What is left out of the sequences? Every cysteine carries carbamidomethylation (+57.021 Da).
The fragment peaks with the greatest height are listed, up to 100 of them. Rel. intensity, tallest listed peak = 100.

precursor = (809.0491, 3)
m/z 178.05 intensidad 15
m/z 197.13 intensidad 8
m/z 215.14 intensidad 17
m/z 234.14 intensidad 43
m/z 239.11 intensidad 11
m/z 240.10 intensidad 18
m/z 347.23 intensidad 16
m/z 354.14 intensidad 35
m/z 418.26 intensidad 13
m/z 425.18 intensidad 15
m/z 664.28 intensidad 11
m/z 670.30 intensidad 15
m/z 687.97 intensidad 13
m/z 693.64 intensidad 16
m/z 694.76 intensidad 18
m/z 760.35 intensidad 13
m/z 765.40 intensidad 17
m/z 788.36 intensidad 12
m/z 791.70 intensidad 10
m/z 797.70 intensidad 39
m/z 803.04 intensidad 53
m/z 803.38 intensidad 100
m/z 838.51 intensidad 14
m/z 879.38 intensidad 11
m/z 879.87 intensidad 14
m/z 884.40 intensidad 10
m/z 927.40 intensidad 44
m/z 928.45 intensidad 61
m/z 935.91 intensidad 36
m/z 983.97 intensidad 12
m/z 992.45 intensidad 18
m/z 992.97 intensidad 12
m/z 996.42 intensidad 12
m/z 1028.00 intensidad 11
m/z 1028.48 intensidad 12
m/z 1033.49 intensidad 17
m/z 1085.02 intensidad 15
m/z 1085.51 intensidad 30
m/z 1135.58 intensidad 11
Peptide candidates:
* QQNAQGGFSSTQDTVVALHALSK with a calcium ion in place of two protons (+37.947 Da); the site is not settled (40%)
What each peak is:
803.38 p-NH3³⁺
928.45 y18²⁺
803.04 p-H2O³⁺
234.14 y2
354.14 b3-NH3
240.10 b2-NH3
347.23 y3
425.18 b4-NH3
1085.02 y21²⁺
838.51 y8
418.26 y4
983.97 y19-NH3²⁺
1028.00 y20²⁺
239.11 b2-H2O

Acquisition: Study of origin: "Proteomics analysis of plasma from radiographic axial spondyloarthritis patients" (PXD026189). The sample was sourced from Homo sapiens. Experimental condition: material: depleted plasma; treatment: adalimumab; clinical group: axial spondyloarthritis, responder. Protease: trypsin. For these measurements the instrument was Q Exactive HF.